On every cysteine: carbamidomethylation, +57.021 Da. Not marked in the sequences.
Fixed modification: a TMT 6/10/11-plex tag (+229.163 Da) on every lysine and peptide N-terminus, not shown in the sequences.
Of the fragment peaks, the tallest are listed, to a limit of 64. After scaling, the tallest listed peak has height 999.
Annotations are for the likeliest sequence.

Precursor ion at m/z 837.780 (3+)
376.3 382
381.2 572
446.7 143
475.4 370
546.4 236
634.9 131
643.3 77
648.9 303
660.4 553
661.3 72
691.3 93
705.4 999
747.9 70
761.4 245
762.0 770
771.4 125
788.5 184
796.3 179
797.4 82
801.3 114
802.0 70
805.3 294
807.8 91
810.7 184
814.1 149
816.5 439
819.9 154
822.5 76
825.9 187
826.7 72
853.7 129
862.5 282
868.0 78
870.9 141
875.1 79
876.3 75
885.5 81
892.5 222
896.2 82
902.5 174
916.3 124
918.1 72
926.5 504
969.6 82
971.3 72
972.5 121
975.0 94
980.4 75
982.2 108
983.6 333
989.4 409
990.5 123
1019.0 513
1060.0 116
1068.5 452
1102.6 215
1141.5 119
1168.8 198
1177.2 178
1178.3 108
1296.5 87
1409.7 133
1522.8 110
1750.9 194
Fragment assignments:
- 376.3: y1
- 381.2: b4(2+)
- 446.7: b5(2+)
- 475.4: y2
- 546.4: y3
- 643.3: y4-17
- 648.9: b8(2+)
- 660.4: y4
- 661.3: y4 iso1
- 705.4: b9(2+)
- 761.4: b4
- 762.0: y11(2+) or b10(2+)
- 771.4: y5-17
- 788.5: y5
- 796.3: b11-18(2+)
- 805.3: b11(2+)
- 810.7: y12(2+)
- 862.5: b12(2+)
- 885.5: y6-17
- 892.5: b5
- 902.5: y6
- 926.5: b13(2+)
- 972.5: y7-17 or b6-17
- 982.2: y15(2+)
- 983.6: b14(2+)
- 989.4: b6 or y7
- 1019.0: b15(2+)
- 1068.5: b16(2+)
- 1102.6: y8
- 1296.5: b8
- 1409.7: b9
- 1522.8: y11 or b10
- 1750.9: y13
Peptide: YRPDMPCFLLSNQNAVK [near certain, 99%]
Mods: only the fixed ones; Chemical formula: C106[13C]8H181N27[15N]2O30S2; Theoretical neutral mass: 2510.3180 Da; Bond coverage: 11 of 16; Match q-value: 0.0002; Protein: Disks large-associated protein 5 (DLGAP5, Q15398); Protein positions: 123-139

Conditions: The sample was prepared from Homo sapiens. Recorded for this sample: run type: fraction series; strain: Jurkat; material: cells; health: T-cell acute lymphoblastic leukemia cell line; time: 4 hours; tmt channels: vehicle (DMSO) x3, ALV1 1 µM, ALV2 1 µM; fraction: 5. Digestion of the proteins employed trypsin. Instrument: Orbitrap Fusion Lumos, CID. Fragment m/z values are accurate only to about 0.5.